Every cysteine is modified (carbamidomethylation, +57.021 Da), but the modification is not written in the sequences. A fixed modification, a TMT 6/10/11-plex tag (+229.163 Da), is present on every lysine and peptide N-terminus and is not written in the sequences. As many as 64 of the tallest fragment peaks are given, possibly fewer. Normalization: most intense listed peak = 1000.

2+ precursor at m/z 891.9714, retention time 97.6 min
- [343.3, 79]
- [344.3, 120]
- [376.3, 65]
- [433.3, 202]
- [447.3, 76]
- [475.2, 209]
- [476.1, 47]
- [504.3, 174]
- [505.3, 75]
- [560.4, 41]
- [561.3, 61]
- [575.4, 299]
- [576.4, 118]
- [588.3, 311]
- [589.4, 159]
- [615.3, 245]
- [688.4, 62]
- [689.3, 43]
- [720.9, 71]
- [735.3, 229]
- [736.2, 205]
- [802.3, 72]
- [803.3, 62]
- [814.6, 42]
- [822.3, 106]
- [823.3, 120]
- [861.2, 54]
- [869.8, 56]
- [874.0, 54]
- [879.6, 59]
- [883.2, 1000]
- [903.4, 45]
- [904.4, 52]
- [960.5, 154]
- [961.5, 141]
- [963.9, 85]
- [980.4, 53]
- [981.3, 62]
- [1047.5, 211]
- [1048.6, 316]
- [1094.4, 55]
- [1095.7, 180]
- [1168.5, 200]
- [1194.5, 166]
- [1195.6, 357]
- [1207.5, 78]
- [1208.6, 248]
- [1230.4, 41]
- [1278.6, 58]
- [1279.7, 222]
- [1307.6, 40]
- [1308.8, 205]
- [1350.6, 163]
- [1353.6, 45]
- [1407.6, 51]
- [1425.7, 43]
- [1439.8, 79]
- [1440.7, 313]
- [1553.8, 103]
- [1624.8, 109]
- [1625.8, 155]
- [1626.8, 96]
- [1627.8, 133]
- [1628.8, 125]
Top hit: LPLGGWAEDGQPASR (low, 60%) / HAHCSNALDTAK (very low, 5%)
Measured neutral mass: 1781.928 Da
Fragment matches (best match): y6 (615.3), y12 (1230.4), y14 (1440.7), y14²⁺ (720.9), b1 (343.3), b9 (1168.5), b11 (1353.6), b10-H2O (1207.5), precursor-H2O²⁺ (883.2)

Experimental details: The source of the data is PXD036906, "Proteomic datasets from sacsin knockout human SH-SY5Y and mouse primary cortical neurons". The sample comes from Mus musculus. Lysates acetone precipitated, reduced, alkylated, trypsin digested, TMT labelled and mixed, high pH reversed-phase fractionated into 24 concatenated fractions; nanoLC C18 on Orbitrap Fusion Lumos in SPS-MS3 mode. Proteins were digested with trypsin. Fragmentation used: CID. Fragment masses are of low resolution, good to about 0.5 m/z.